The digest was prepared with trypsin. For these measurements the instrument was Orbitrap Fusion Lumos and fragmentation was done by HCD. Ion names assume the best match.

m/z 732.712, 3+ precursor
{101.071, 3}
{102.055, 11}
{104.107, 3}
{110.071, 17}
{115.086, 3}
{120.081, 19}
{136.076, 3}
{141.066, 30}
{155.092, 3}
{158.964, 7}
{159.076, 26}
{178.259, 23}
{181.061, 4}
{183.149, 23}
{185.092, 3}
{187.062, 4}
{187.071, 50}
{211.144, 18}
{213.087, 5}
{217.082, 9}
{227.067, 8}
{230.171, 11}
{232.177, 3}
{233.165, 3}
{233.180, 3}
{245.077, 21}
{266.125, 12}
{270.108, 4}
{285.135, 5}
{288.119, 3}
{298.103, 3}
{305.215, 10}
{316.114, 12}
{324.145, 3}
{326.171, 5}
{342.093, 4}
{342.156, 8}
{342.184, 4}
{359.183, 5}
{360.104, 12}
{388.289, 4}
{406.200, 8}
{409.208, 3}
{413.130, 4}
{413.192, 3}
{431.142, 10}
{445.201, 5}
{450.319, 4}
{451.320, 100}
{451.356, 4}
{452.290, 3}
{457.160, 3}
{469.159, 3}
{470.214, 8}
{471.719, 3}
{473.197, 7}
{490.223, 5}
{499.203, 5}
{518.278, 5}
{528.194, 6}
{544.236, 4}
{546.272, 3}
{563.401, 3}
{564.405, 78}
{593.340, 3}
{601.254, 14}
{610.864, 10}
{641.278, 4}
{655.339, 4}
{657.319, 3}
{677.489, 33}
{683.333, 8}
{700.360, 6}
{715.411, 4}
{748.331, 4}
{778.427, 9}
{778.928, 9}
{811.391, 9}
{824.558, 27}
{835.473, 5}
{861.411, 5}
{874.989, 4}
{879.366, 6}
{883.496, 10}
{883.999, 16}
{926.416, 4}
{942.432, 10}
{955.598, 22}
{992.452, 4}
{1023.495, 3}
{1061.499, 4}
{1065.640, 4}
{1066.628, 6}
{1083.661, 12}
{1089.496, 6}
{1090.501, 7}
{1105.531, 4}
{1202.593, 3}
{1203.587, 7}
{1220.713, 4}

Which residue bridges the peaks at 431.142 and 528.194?
The difference is 97.052, which corresponds to proline (P), residue mass 97.053.

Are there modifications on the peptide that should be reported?
Yes. Modification list: a TMTpro tag on K16.

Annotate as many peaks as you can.
451.320	y1 +K(tmtpro)
564.405	y2 +L
677.489	y3 +L
824.558	y4 +F
955.598	y5 +M
1083.661	y6 +Q
1220.713	y7 +H
610.864	y7^2+
778.427	y10^2+ +MGF
883.496	y12^2+ +PI
187.071	b2 +AD
316.114	b3 +E
431.142	b4 +D
528.194	b5 +P
641.278	b6 +I
1066.628	y6-NH3
874.989	y12-NH3^2+
298.103	b3-H2O
413.130	b4-H2O
159.076	a2
288.119	a3
183.149	int PI-CO
185.092	int DP-CO
211.144	int PI
213.087	int DP
217.082	int DE-CO
227.067	int DE-H2O
245.077	int DE
266.125	int HQ
285.135	int FH
326.171	int DPI
342.093	int DED-H2O
342.156	int GFH
342.184	int PIM
360.104	int DED
413.192	int FHQ
457.160	int DEDP
470.214	int GFHQ
473.197	int MGFH
544.236	int FHQM
546.272	int PIMGF
683.333	int PIMGFH
101.071	immonium Q
102.055	immonium E
110.071	immonium H
120.081	immonium F
305.215	whole tag
778.928	y10^2+ isotope
883.999	y12^2+ isotope

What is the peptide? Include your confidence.
ADEDPIMGFHQMFLLK(tmtpro) - 99%

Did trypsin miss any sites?
No missed sites.

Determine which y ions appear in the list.
y1, y2, y3, y4, y5, y6, y7, y10 and y12.